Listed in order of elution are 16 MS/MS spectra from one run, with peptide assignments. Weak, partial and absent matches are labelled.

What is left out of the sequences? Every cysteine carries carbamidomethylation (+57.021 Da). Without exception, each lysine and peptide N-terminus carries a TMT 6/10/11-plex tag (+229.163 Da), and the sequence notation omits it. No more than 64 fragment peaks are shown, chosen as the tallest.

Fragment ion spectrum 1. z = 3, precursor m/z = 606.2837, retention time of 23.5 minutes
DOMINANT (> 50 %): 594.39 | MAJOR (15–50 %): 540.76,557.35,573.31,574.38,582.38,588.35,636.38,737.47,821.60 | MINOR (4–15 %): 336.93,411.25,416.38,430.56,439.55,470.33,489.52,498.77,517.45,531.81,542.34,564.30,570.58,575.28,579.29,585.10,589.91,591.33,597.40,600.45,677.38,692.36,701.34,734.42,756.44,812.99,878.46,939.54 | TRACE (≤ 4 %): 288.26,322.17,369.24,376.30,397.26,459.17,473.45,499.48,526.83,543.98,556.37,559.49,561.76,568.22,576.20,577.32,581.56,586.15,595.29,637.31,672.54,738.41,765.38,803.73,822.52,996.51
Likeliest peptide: AESCGSGN[+0.9840]STGYQIR (probable, 95%)
Fragment matches:
y2	288.26
y3	416.38
y4	579.29
y5	636.38
y6	737.47
y8	939.54
y8^2+	470.33
y9	996.51
y9^2+	498.77
y10^2+	542.34
b3	517.45
b4	677.38
b5	734.42
b6^2+	411.25
b7	878.46
b9^2+	540.76
b10^2+	591.33
b12^2+	701.34
b13^2+	765.38
b9-18^2+	531.81
b10-18^2+	582.38
b14-18^2+	812.99
y5 13C	637.31
y6 13C	738.41

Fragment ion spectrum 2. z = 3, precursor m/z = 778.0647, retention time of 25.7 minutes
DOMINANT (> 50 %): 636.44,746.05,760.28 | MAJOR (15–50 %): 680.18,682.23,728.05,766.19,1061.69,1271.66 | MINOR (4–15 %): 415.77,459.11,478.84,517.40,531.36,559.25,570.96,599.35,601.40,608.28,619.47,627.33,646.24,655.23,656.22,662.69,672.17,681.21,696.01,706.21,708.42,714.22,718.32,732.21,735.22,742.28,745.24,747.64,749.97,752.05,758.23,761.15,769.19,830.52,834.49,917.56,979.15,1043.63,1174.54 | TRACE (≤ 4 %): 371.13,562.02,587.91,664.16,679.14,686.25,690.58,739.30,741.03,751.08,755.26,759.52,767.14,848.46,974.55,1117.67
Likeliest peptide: SAAAASAASGSPGPGEGSAGGEK (confident, 99%)
Cleavage: one end was not made by the enzyme
Fragment matches:
y4	619.47
y5	690.58
y7	834.49
y10	1117.67
y11^2+	587.91
y12	1271.66
y12^2+	636.44
y13^2+	680.18
y14^2+	708.42
y15^2+	752.05
b8	830.52
b9	917.56
b10	974.55
b11	1061.69
b11^2+	531.36
b16^2+	749.97
b22^2+	979.15
b11-18	1043.63

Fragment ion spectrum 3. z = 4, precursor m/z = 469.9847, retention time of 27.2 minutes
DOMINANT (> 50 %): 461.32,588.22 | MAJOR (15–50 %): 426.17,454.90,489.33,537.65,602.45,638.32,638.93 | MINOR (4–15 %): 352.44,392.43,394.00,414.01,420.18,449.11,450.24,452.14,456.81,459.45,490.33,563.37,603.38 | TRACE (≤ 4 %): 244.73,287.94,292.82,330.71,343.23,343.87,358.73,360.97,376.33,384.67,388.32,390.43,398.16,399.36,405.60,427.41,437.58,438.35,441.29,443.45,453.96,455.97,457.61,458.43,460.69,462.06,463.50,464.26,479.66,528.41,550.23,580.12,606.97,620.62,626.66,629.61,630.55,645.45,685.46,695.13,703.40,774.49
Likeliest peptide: TGTITTFEHAHNM[+31.9898]R (probable, 85%)
Fragment matches:
y3	452.14
y8^2+	537.65
y9^2+	588.22
y10^2+	638.32
y10^3+	426.17
b3	489.33
b4	602.45
b5	703.40
b5^2+	352.44
y7-18^2+	454.90
a3	461.32
b3 13C	490.33
b4 13C	603.38

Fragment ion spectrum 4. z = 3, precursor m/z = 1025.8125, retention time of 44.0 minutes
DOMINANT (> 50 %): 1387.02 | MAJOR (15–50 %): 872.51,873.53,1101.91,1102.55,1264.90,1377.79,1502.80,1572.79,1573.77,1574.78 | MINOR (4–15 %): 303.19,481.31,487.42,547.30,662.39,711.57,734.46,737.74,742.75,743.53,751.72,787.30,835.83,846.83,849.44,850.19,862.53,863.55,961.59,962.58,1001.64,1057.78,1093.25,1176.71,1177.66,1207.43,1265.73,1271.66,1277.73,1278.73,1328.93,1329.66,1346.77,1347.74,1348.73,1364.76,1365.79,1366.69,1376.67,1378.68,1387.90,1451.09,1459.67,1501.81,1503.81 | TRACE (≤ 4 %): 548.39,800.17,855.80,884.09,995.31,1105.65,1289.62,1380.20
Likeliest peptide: SGLSCQVGSATSHPVSCQEPIDEDQR at M+2 (possible, 55%); or SGLSCQVGSATSHPVSCQ[+0.9840]EPIDEDQR at M+1 (possible, 40%)
Fragment matches for the first candidate:
y2	303.19
y4	547.30
y5	662.39
y7	872.51
y10	1289.62
y11	1376.67
y13	1572.79
y13^2+	787.30
b3	487.42
b5	734.46
b6	862.53
b7	961.59
b9	1105.65
b10	1176.71
b11	1277.73
b12	1364.76
b13	1501.81
b13^2+	751.72
b14^2+	800.17
b15^2+	849.44
b19^2+	1101.91
b23^2+	1328.93
y10-18	1271.66
b12-18	1346.77
b16-18^2+	884.09
b13-18^2+ or b13-17^2+	742.75
y4 13C	548.39
b12 13C	1365.79

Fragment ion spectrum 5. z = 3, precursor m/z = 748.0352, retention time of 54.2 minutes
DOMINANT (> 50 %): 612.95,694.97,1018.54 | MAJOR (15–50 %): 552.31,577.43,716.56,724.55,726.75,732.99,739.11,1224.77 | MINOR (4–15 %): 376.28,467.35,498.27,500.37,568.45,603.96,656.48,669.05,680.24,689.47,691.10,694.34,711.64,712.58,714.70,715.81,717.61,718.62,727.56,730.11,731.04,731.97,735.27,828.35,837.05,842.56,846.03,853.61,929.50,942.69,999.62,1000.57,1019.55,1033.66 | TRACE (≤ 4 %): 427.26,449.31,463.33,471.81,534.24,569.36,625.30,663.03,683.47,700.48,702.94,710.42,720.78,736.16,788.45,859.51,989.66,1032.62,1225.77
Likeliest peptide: QAQVATGGGPGAPPGSQPDYSA (probable, 90%)
Cleavage: one end was not made by the enzyme
Fragment matches:
y5	552.31
y10	1018.54
b4	656.48
b8	942.69
b9	999.62
b11^2+	577.43
b12	1224.77
b12^2+	612.95
b17^2+	846.03
b20^2+	1033.66
b12-18^2+	603.96
b17-18^2+	837.05
y10 13C	1019.55
b12 13C	1225.77

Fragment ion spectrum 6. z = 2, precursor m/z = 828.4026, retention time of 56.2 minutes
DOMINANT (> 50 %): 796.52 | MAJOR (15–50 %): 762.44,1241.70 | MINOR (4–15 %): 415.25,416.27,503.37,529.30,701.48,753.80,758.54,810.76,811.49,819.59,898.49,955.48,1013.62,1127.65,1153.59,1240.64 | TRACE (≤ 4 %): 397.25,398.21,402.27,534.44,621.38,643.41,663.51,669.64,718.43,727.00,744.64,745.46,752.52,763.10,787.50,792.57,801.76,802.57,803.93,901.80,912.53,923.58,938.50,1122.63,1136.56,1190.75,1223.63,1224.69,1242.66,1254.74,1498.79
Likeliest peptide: WSPTGPGTNNPNAN (confident, 99%)
Cleavage: one end was not made by the enzyme
Fragment matches:
y4	415.25
y5	529.30
y6	643.41
y9	898.49
y10	955.48
y12	1153.59
y13	1240.64
b2	503.37
b4	701.48
b5	758.54
b7	912.53
b8	1013.62
b9	1127.65
b10	1241.70
y4-17	398.21
precursor-18^2+	819.59
b10 13C	1242.66

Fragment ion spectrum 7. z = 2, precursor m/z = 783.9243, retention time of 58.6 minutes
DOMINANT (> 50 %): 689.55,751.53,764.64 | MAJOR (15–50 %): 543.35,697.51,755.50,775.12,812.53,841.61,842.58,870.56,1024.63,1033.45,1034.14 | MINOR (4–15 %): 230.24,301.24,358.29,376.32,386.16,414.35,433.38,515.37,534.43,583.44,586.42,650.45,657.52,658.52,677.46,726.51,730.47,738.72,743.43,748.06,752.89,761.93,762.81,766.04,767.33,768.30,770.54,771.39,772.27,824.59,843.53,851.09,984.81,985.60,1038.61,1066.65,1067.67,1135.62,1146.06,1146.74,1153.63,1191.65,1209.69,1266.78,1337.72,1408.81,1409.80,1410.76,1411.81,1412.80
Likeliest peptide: AIEPN[+0.9840]DYTGK (confident, 98%)
Fragment matches:
y1	376.32
y2	433.38
y3	534.43
y4	697.51
y5	812.53
y7	1024.63
y8	1153.63
y9	1266.78
b1	301.24
b2	414.35
b3	543.35
b5	755.50
b6	870.56
b7	1033.45
b9	1191.65
y1-18	358.29
y8-18	1135.62
a3	515.37
precursor-18^2+	775.12

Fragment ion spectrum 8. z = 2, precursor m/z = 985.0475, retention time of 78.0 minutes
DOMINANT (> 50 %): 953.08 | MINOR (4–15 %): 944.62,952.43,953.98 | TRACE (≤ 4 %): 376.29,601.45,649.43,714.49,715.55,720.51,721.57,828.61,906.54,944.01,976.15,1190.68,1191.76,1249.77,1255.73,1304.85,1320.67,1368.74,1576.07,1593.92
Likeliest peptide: SGNIIN[+0.9840]M[+15.9949]SSVASSVK (likely, 75%); or SGNIINM[+15.9949]SSVASSVK at M+1 (unlikely, 15%)
Fragment matches for the first candidate:
y1	376.29
y4	649.43
y5	720.51
y10	1255.73
b5	714.49
b11	1320.67
b14	1593.92
precursor-18^2+	976.15

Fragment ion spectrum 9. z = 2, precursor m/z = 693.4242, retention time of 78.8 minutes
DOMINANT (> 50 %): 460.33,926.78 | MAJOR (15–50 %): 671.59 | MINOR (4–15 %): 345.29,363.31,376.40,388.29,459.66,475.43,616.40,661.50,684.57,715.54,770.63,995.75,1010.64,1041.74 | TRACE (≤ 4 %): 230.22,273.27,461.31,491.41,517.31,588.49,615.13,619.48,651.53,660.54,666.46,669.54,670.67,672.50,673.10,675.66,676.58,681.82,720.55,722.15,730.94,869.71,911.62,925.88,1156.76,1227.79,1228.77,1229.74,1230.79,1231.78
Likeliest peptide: DN[+0.9840]GVVPVVK (confident, 99%)
Fragment matches:
y1	376.40
y2	475.43
y4	671.59
y5	770.63
y7	926.78
y8	1041.74
b1	345.29
b2	460.33
b3	517.31
b4	616.40
b5	715.54
b7	911.62
b8	1010.64
a4	588.49
precursor-18^2+	684.57
b2 13C	461.31
y4 13C	672.50

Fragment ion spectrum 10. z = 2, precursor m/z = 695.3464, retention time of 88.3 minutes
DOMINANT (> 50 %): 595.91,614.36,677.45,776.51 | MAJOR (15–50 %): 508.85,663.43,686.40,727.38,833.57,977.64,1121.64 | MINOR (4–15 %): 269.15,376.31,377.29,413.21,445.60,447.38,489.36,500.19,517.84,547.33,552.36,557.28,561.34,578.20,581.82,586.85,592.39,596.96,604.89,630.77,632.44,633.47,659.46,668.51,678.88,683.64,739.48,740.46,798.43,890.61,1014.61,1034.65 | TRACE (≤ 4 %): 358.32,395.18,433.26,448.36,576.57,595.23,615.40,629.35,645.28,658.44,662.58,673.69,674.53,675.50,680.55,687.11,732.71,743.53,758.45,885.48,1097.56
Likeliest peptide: QSFAIGGSGSSY (confident, 99%)
Cleavage: one end was not made by the enzyme
Fragment matches:
y2	269.15
y4	413.21
y5	500.19
y6	557.28
y7	614.36
y8	727.38
y9	798.43
b1	358.32
b3	592.39
b4	663.43
b5	776.51
b6	833.57
b7	890.61
b8	977.64
b9	1034.65
b10	1121.64
y4-18	395.18
y11-18	1014.61
b5-18	758.45
precursor-18^2+	686.40
y7 13C	615.40

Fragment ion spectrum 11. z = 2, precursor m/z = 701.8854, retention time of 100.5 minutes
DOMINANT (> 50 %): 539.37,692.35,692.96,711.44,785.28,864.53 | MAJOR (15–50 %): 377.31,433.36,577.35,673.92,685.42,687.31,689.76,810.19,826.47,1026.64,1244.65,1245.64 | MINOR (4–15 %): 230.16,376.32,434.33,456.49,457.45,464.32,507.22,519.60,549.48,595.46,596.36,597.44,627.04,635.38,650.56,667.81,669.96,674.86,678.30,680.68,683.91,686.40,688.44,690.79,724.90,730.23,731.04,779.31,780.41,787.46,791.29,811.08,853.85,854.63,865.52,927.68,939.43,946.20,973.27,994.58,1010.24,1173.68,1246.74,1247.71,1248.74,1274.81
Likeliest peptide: FSLN[+0.9840]GDYK (confident, 99%)
Fragment matches:
y1	376.32
y2	539.37
y4	711.44
y5	826.47
y6	939.43
y7	1026.64
b1	377.31
b2	464.32
b3	577.35
b4	692.35
b6	864.53
a3	549.48
precursor-18^2+	692.96
b6 13C	865.52

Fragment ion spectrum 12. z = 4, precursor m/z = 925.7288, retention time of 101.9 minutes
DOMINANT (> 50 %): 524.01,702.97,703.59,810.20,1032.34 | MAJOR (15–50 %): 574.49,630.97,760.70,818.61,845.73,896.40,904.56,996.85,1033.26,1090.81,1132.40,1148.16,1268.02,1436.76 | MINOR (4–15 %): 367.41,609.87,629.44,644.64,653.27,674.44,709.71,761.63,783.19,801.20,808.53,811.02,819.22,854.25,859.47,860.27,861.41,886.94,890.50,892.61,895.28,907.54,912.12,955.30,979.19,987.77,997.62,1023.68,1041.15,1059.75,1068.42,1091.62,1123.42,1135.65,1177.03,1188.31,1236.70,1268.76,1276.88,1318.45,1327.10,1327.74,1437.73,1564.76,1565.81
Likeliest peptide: ICEEETGSTSIQAADSTAVN[+0.9840]GSITPTDKK at M+1 (probable, 90%)
Fragment matches:
y2^2+	367.41
y5^2+	524.01
y6^2+	574.49
y7^2+	630.97
y8^2+	674.44
y9^2+	702.97
y10^2+	760.70
y11^2+	810.20
y12^2+	845.73
y17^2+	1068.42
y18^2+	1132.40
b5	890.50
b8	1135.65
b9	1236.70
b11	1436.76
b12	1564.76
b13^2+	818.61
b14^2+	854.25
b16^2+	955.30
b18^2+	1041.15
b19^2+	1090.81
b20^2+	1148.16
b21^2+	1177.03
b23^2+	1276.88
b24^2+	1327.10
y16-18^2+ or y26^3+	1023.68
y16^2+ or b18-18^2+	1032.34
b11 13C	1437.73
b12 13C	1565.81

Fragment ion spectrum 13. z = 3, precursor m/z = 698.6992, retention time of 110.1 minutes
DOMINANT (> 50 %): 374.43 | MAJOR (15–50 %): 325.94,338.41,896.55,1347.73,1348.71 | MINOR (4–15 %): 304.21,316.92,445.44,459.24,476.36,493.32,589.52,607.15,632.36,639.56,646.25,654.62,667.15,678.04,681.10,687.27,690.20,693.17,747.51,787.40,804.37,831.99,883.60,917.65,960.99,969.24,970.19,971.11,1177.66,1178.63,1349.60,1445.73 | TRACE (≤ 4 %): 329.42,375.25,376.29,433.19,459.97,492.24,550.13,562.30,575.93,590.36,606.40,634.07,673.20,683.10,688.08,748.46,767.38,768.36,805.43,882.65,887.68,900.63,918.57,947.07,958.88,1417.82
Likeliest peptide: VFRN[+0.9840]GIPYLNQEEER (probable, 95%)
Fragment matches:
y2	304.21
y3	433.19
y4	562.30
y5	690.20
y6	804.37
y11	1347.73
y14^2+	883.60
b1	329.42
b2	476.36
b3	632.36
b3^2+	316.92
b4	747.51
b4^2+	374.43
b6	917.65
y12-17	1445.73
b6-17	900.63
y9^2+ or b8^2+	589.52
b9^2+ or y10^2+	646.25
b4 13C	748.46
y6 13C	805.43
b6 13C	918.57

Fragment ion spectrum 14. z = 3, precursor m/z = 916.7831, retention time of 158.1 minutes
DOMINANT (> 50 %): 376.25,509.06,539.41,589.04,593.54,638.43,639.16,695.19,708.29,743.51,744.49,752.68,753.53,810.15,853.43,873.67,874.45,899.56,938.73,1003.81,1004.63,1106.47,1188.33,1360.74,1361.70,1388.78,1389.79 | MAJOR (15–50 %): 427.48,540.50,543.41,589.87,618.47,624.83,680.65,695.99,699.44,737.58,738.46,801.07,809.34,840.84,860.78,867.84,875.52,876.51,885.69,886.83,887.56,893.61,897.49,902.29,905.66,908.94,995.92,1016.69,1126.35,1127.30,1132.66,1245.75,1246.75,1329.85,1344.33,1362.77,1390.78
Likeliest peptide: SWHNVYCVIN[+0.9840]NQEMGFYK (likely, 65%); or SWHNVYCVINN[+0.9840]QEMGFYK (unlikely, 15%); or SWHNVYCVINNQ[+0.9840]EMGFYK (unlikely, 10%)
Fragment matches for the first candidate:
y1	376.25
y2	539.41
y4	743.51
y5	874.45
y8	1245.75
y9	1360.74
y10^2+	737.58
b5	853.43
b5^2+	427.48
b6	1016.69
b6^2+	509.06
b7^2+	589.04
b8^2+	638.43
b9	1388.78
b9^2+	695.19
b10^2+	752.68
b11^2+	809.34
b12^2+	873.67
b14^2+ or y6	1003.81
y2 13C	540.50
y5 13C	875.52
y9 13C	1361.70
b9 13C	1389.79

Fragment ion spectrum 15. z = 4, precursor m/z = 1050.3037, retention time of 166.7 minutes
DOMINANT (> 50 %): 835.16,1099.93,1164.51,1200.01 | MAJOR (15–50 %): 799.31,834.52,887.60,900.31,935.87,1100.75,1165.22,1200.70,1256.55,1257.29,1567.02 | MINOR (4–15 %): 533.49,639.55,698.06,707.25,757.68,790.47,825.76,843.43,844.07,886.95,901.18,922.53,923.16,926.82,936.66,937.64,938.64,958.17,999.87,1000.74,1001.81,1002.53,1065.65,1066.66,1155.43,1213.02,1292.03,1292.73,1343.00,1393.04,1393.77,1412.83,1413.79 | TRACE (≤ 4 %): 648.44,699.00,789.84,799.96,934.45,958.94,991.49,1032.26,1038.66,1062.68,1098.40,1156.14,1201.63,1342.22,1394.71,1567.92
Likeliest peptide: YVSATSVTSTSVTTAIAEPVSAAPCLHEAPPPPVDSK at M+2 (probable, 90%)
Fragment matches:
y8	1065.65
y8^2+	533.49
y14^2+	886.95
y15^2+	922.53
y16^2+	958.17
y17^2+	1001.81
y19^2+	1099.93
y20^2+	1164.51
y21^2+	1200.01
y22^2+	1256.55
y23^2+	1292.03
y24^2+	1342.22
y25^2+	1393.04
b8	1038.66
b12	1412.83
b18^2+	999.87
y20-18^2+ or y20-17^2+	1155.43
b12 13C	1413.79

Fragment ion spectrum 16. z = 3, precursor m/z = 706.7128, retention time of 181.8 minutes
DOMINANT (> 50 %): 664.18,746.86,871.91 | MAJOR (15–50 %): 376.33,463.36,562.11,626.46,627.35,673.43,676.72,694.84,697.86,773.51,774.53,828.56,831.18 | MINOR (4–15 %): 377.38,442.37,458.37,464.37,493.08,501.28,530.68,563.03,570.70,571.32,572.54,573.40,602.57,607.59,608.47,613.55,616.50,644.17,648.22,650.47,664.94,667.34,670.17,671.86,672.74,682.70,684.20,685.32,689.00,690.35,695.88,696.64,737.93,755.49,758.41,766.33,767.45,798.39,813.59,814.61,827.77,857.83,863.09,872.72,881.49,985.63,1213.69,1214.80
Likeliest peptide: LVCVGPECSLFYSK at M+1 (confident, 99%)
Fragment matches:
y1	376.33
y2	463.36
y3	626.46
y4	773.51
b2	442.37
b3	602.57
b7^2+	493.08
b9^2+	616.50
b10^2+	672.74
b11^2+	746.86
b13^2+	871.91
y4-18	755.49
b9-18	1213.69
b9-18^2+	607.59
b10-18^2+	664.18
y1 13C	377.38
y2 13C	464.37

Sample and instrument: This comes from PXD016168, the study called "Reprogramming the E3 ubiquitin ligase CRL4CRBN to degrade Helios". The biological source of the sample is Homo sapiens. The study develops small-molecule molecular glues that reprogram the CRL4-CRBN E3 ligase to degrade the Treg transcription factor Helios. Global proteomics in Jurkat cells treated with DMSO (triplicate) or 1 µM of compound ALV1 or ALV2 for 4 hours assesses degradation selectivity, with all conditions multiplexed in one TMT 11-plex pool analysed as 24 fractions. Sample details: run type: fraction series; strain: Jurkat; material: cells; health: T-cell acute lymphoblastic leukemia cell line; time: 4 hours; tmt channels: vehicle (DMSO) x3, ALV1 1 µM, ALV2 1 µM; fraction: 12. Digestion of the proteins employed trypsin. Peptides were fragmented with CID and the spectra were recorded on Orbitrap Fusion Lumos. Low-resolution MS/MS; allow 0.5 m/z on fragment masses.